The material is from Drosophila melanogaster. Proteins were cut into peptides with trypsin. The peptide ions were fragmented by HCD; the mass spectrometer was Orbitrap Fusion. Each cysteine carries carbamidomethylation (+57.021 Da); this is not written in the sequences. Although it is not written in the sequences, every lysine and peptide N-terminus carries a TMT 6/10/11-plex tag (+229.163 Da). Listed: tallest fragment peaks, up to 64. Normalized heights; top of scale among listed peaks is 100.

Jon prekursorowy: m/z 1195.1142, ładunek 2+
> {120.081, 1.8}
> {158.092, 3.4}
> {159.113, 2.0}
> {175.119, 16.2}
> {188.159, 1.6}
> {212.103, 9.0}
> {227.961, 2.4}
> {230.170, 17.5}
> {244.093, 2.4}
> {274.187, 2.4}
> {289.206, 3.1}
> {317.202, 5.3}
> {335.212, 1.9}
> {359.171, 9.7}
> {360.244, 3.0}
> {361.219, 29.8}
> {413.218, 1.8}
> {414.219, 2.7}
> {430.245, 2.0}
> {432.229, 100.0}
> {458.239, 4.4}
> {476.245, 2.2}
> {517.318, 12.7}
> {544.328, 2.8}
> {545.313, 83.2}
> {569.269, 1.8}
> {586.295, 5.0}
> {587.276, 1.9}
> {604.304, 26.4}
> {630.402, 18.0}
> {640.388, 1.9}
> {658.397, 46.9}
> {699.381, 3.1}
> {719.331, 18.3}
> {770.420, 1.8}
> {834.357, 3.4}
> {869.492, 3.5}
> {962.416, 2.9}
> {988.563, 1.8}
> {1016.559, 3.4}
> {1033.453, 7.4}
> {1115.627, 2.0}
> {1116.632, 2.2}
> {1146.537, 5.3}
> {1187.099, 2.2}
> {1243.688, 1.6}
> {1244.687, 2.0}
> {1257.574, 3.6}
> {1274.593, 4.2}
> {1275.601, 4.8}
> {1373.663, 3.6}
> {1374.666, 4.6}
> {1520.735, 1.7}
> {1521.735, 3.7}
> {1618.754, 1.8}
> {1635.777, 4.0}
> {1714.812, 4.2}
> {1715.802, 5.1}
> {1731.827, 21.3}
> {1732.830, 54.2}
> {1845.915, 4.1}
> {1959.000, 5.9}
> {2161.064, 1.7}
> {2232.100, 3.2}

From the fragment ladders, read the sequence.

The precursor, m/z 1195.1142 with charge state 2+, has neutral mass 2388.214 Da.

The y-ion series, read from the C-terminus, with a start of 19.018 (water plus a proton):
y1 175.119: +156.101 = R
y2 274.187: +99.068 = V
y3 361.219: +87.032 = S
y4 476.245: +115.026 = D
y5 604.304: +128.059 = Q
y6 719.331: +115.027 = D
y7 834.357: +115.026 = D
y8 962.416: +128.059 = Q
y9 1033.453: +71.037 = A
y10 1146.537: +113.084 = L/I
y11 1274.593: +128.056 = Q
y12 1373.663: +99.070 = V
y13 1520.735: +147.072 = F
y15 1731.827: +211.092 = a gap that could be N + P
Delta (MH+ - last y): 657.39 = an unresolved gap

b series, read from the N-terminus, starting from a proton (1.007):
b1 317.202: +316.195 = S with the terminal +229.16
b2 432.229: +115.027 = D
b3 545.313: +113.084 = L/I
b4 658.397: +113.084 = L/I
b6 869.492: +211.095 = a gap that could be N + P
b7 1016.559: +147.067 = F
b8 1115.627: +99.068 = V
b9 1243.688: +128.061 = Q

What the steps support is SDLL{211.095}FVQLAQDDQDSVR; they leave the rest open. Mass does not tell L from I, so L stands for either.

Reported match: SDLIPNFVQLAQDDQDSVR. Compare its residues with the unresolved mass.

211.095 Da is PN, whose residues add up to 211.096.
The peptide's calculated mass is 2388.212 Da.

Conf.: 0.99
Marked peaks:
- 120.081: imm. F
- 158.092: y1-NH3
- 175.119: y1
- 212.103: int. PN
- 230.170: tag ion
- 244.093: int. QD
- 274.187: y2
- 289.206: a1
- 317.202: b1
- 359.171: int. PNF
- 361.219: y3
- 414.219: b2-H2O
- 432.229: b2
- 458.239: y4-H2O
- 476.245: y4
- 517.318: a3
- 545.313: b3
- 586.295: y5-H2O
- 587.276: y5-NH3
- 604.304: y5
- 630.402: a4
- 640.388: b4-H2O
- 658.397: b4
- 699.381: int. PNFVQL
- 719.331: y6
- 834.357: y7
- 869.492: b6
- 962.416: y8
- 988.563: a7
- 1016.559: b7
- 1033.453: y9
- 1115.627: b8
- 1116.632: b8 13C
- 1146.537: y10
- 1243.688: b9
- 1244.687: b9 13C
- 1257.574: y11-NH3
- 1274.593: y11
- 1275.601: y11 13C
- 1373.663: y12
- 1374.666: y12 13C
- 1520.735: y13
- 1714.812: y15-NH3
- 1715.802: y15-NH3 13C
- 1731.827: y15